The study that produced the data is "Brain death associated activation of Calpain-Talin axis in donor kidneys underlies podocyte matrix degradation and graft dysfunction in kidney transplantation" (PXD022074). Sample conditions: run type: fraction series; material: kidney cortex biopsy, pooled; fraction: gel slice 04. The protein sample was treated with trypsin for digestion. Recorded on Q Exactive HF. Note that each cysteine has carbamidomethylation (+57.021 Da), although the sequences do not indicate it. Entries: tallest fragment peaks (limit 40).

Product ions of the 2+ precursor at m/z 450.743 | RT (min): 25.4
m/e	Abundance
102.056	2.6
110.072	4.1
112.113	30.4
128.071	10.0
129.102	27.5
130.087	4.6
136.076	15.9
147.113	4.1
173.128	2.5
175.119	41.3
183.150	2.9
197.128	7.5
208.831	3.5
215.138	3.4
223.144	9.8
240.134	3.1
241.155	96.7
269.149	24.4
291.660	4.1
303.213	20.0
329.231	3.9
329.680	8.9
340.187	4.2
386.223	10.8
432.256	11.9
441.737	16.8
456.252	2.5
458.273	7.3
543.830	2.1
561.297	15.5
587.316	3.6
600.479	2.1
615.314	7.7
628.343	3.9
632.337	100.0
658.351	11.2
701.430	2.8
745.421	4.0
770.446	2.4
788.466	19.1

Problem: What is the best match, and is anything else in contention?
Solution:
#1 IPEEEKR [very likely, 85%]
#2 something else [long shot, 15%]

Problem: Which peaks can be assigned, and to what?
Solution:
y1: 175.119
y2: 303.213
parent-H2O++: 441.737
y4: 561.297
y3: 432.256
b3: 340.187
a2: 183.150
imm. E: 102.056